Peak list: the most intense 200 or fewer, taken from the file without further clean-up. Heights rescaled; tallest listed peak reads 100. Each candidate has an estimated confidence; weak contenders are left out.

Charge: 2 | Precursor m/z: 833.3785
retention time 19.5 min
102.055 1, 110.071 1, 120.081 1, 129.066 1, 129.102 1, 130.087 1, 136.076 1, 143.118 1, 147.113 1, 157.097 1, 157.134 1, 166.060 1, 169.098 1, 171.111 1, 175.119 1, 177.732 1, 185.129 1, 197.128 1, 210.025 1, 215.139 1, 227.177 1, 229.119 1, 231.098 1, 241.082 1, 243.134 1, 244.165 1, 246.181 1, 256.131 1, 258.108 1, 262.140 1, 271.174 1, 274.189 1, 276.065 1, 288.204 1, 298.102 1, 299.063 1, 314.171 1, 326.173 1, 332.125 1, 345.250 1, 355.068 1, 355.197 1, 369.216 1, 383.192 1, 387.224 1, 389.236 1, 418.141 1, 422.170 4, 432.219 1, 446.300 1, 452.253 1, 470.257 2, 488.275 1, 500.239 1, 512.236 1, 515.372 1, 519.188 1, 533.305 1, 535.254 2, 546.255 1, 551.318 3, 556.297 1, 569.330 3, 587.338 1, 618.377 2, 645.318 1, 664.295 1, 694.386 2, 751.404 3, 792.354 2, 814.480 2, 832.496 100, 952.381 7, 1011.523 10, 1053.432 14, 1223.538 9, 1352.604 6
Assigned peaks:
  102.06 imm. E
  129.10 y1-18
  130.09 y1-17
  143.12 int. GL-28
  147.11 y1
  157.13 a2
  171.11 int. GL
  185.13 b2
  197.13 int. LT-18
  215.14 int. LT
  243.13 int. LE
  258.11 int. QE
  262.14 y2
  276.07 int. C(cam)D
  314.17 b3
  418.14 int. C(cam)QE
  422.17 y3
  500.24 b5
  519.19 int. TC(cam)QE
  535.25 y4
  664.30 y5
  792.35 y6
  952.38 y7
  1053.43 y8
  1223.54 y10
Possible sequences: {"ALEEGLTC(cam)QEIC(cam)DK": "99%"}
Formula: C67H112N18O27S2
Calculated monoisotopic mass: 1664.7386 Da
Precursor error: +2.3 ppm
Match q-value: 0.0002
Protein: methionine--tRNA ligase (PPAR00522_LOCUS8870, A0A7S0UYL9)
Precursor neutral mass: 1664.742 Da
Residues whose order the peaks leave open: A1-L2

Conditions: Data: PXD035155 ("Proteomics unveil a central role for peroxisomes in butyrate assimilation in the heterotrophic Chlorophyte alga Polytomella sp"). Species: Polytomella sp. SAG 198.80. Sample details: strain: SAG 198.80; material: cells; medium: HBP medium with butyrate (1 gC/L); time: exponential growth phase. Enzyme used for proteolysis: trypsin. Spectrometer: Q Exactive HF.